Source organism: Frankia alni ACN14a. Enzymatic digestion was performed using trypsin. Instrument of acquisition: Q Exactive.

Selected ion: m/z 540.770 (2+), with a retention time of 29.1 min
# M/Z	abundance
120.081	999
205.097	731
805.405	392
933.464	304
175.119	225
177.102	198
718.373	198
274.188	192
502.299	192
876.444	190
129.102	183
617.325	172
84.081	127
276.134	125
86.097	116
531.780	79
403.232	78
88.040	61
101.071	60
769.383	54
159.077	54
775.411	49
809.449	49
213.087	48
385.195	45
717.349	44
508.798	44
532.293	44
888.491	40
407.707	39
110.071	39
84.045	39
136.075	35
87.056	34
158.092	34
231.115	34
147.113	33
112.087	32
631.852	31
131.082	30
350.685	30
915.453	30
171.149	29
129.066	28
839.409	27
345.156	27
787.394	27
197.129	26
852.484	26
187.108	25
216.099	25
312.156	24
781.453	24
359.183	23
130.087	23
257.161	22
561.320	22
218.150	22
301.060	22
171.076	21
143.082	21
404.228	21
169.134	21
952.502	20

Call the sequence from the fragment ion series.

From precursor m/z 540.770 and charge 2+, the neutral mass comes to 1079.525 Da.

y series, C-terminal end first, starting from the mass of water plus a proton (19.018):
y1 175.119: +156.101 = R
y2 274.188: +99.069 = V
y3 403.232: +129.044 = E
y4 502.299: +99.067 = V
y5 617.325: +115.026 = D
y6 718.373: +101.048 = T
y7 805.405: +87.032 = S
y8 876.444: +71.039 = A
y9 933.464: +57.020 = G
The last y ion falls 147.07 short of MH+, which corresponds to F

Start at 1.007 (a proton) and follow the b series from the N-terminus:
b2 205.097: +204.090 = possibly F + G (order not shown)
b3 276.134: +71.037 = A

We match the spectrum to FGASTDVEVR, calculated mass 1079.525 Da.

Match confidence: 99%
Annotation:
- 175.119: y1
- 274.188: y2
- 403.232: y3
- 502.299: y4
- 617.325: y5
- 718.373: y6
- 805.405: y7
- 876.444: y8
- 933.464: y9
- 205.097: b2
- 276.134: b3
- 158.092: y1-NH3
- 257.161: y2-NH3
- 350.685: y6-H2O²⁺
- 787.394: y7-H2O
- 915.453: y9-H2O
- 345.156: b4-H2O
- 177.102: a2
- 101.071: internal-GA-CO
- 129.066: internal-GA
- 131.082: internal-AS-CO
- 159.077: internal-AS
- 216.099: internal-GAS
- 84.045: imm. E-H2O
- 88.040: imm. D
- 112.087: imm. R-NH3
- 120.081: imm. F